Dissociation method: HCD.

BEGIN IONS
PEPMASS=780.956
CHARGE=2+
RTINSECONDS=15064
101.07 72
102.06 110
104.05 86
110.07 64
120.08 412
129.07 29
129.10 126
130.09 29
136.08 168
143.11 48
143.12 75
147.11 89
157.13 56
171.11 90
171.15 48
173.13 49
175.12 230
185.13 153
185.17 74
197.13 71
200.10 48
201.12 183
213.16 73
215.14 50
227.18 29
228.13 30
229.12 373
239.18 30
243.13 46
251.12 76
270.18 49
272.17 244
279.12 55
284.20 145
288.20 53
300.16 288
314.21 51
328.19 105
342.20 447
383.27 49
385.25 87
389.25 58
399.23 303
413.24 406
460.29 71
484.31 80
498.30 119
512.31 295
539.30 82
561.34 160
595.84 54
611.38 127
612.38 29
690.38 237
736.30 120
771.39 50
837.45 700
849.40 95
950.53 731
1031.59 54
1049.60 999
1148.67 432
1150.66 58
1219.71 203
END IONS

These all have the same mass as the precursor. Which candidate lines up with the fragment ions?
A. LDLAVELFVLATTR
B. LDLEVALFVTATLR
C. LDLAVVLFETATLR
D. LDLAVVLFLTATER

C
Matching b and y ions: 9 for A, 8 for B, 16 for C and 12 for D.

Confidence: 99%
Interpreted peaks: Imm-E = 102.06; Imm-F = 120.08; internal AV-CO = 143.12; internal LA-CO = 157.13; internal AV = 171.11; y1 = 175.12; internal LA = 185.13; internal VL-CO = 185.17; internal TL-H2O = 197.13; a2 = 201.12; internal VL = 213.16; internal TL = 215.14; b2 = 229.12; internal AVV = 270.18; internal LAV = 284.20; y2 = 288.20; internal DLA = 300.16; a3 = 314.21; b3 = 342.20; internal LAVV = 383.27; a4 = 385.25; y3 = 389.25; internal DLAV = 399.23; b4 = 413.24; y4 = 460.29; a5 = 484.31; b5 = 512.31; y5 = 561.34; b6 = 611.38; y6 = 690.38; y7 = 837.45; y8 = 950.53; y9-H2O = 1031.59; y9 = 1049.60; y10 = 1148.67; y11 = 1219.71